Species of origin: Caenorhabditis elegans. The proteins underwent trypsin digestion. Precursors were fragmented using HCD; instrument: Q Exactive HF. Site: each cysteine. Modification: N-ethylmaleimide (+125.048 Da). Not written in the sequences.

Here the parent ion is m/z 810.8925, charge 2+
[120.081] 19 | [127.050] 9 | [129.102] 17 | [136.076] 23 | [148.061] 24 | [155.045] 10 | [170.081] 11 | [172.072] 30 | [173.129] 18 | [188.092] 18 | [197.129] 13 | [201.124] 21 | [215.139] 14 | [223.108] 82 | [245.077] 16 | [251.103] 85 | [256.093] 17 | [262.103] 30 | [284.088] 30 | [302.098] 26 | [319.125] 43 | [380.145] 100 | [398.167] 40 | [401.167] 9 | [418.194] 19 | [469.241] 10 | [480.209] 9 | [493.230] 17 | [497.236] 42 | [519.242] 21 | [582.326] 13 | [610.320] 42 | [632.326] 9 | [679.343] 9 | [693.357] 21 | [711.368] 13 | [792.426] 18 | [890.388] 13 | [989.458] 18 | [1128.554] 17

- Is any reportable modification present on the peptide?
  Negative.

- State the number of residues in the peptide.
  It contains 15 residues.

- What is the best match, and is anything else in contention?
  SYELPDGQVITVGNE
Posterior probability: 99%
Other possibilities: nothing close

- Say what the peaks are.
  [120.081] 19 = ? | [127.050] 9 = ? | [129.102] 17 = ? | [136.076] 23 = imm. Y | [148.061] 24 = y1 | [155.045] 10 = ? | [170.081] 11 = ? | [172.072] 30 = GN internal | [173.129] 18 = TV-CO internal | [188.092] 18 = ? | [197.129] 13 = IT-H2O internal | [201.124] 21 = TV internal | [215.139] 14 = IT internal | [223.108] 82 = a2 | [245.077] 16 = y2-NH3 | [251.103] 85 = b2 | [256.093] 17 = ? | [262.103] 30 = y2 | [284.088] 30 = ? | [302.098] 26 = y3-NH3 | [319.125] 43 = y3 | [380.145] 100 = b3 | [398.167] 40 = PDGQ internal | [401.167] 9 = y4-NH3 | [418.194] 19 = y4 | [469.241] 10 = ? | [480.209] 9 = ? | [493.230] 17 = b4 | [497.236] 42 = PDGQV internal | [519.242] 21 = y5 | [582.326] 13 = ? | [610.320] 42 = PDGQVI internal | [632.326] 9 = y6 | [679.343] 9 = ? | [693.357] 21 = ? | [711.368] 13 = ? | [792.426] 18 = ? | [890.388] 13 = b8 | [989.458] 18 = b9 | [1128.554] 17 = y11

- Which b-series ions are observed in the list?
  b2, b3, b4, b8 and b9.

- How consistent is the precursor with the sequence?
  That is an error of +1.6 ppm, since the calculated m/z is 810.8912.